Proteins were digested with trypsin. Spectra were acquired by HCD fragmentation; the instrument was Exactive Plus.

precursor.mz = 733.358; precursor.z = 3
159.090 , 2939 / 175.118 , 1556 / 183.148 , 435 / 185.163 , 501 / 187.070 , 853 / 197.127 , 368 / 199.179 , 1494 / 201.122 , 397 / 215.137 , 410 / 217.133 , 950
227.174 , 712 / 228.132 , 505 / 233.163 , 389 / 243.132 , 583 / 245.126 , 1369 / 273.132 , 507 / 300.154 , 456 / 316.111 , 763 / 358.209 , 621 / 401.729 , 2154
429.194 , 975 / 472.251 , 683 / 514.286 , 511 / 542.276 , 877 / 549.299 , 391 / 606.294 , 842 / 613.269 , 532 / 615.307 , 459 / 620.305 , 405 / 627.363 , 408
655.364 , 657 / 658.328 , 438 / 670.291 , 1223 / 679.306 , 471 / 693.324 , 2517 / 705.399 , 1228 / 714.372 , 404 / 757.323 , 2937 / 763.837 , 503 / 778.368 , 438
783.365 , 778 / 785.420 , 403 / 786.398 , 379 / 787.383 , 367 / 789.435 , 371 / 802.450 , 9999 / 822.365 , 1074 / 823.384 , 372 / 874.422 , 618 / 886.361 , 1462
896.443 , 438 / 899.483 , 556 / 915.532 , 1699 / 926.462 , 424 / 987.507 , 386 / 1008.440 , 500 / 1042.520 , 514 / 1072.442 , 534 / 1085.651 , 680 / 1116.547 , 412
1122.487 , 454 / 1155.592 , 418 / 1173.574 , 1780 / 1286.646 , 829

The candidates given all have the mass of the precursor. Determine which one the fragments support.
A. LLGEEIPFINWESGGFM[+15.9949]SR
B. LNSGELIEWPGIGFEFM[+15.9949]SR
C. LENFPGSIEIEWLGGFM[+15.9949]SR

A.

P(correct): 99%
Assignments: 159.090: imm(W); 757.323: y_7; 693.324: y_7-CH4SO; 175.118: y_1; 199.179: a_2; 886.361: y_8; 245.126: y_2-NH3; 670.291: y_6; 822.365: y_8-CH4SO; 429.194: int(LGEE); 542.276: b_5; 606.294: y_6-CH4SO; 316.111: int(GEE); 227.174: b_2; 472.251: int(PFIN); 655.364: b_6; 358.209: int(IPF); 899.483: b_8; 1072.442: y_9; 613.269: y_5; 514.286: a_5; 763.837: y_13-NH3(2+); 1008.440: y_9-CH4SO; 300.154: int(LGE); 1122.487: y_10-CH4SO; 658.328: int(PFINW); 627.363: a_6